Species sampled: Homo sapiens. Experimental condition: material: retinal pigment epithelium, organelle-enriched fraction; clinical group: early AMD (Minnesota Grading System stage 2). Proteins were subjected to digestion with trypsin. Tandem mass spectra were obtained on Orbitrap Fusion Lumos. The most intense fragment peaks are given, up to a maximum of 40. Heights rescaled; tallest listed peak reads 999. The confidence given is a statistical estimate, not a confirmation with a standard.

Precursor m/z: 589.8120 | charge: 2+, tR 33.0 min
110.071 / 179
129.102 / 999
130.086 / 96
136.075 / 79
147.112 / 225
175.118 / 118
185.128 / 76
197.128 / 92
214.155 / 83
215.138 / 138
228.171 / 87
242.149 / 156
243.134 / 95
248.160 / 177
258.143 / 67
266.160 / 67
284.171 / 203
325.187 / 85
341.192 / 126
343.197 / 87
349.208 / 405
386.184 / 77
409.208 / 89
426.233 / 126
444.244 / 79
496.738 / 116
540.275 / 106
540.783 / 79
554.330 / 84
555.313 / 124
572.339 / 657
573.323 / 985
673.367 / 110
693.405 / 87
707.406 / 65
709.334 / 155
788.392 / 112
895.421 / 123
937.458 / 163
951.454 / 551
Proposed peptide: VKYDEFIHK
How sure: 99%
Competing matches: none
Mods: none | Chemical formula: C56H83N13O15 | Error: -3.1 ppm | Matched intensity: 38% | Backbone bonds with an ion: 6 of 8 | Source protein: Calmodulin-like protein 4 (CALML4, Q96GE6) | Protein positions: 180-188 | Species: Homo sapiens | Precursor neutral mass: 1177.609 Da | Residues the ladder does not order: E5-I7
Labelled peaks:
147.112: y1
284.171: y2
673.367: y5
788.392: y6
951.454: y7
540.275: y8(2+)
228.171: b2
129.102: y1-H2O
130.086: y1-NH3
266.160: y2-H2O
386.184: y6-NH3(2+)
110.071: imm(H)
136.075: imm(Y)